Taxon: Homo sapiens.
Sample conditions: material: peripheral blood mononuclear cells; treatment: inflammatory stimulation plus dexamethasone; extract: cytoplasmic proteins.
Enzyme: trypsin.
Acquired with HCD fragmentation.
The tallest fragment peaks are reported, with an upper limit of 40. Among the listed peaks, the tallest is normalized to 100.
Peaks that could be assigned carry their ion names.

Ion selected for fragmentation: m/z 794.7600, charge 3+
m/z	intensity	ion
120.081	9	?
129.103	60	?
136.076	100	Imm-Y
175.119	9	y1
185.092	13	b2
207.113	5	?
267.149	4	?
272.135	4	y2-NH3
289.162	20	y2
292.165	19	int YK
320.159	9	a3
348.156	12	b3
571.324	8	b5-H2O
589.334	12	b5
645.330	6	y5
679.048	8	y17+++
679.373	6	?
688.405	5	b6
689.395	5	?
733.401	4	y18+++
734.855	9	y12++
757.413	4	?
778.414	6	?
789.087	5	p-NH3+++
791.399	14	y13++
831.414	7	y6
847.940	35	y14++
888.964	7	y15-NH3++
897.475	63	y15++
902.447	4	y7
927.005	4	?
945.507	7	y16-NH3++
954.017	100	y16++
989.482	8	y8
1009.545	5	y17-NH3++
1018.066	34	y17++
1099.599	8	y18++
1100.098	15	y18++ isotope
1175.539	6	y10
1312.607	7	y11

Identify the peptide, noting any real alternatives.
[Acetyl]-AAYKLVLIRHGESAWNLENR
Chance of being right: 0.99
Other possibilities: n/a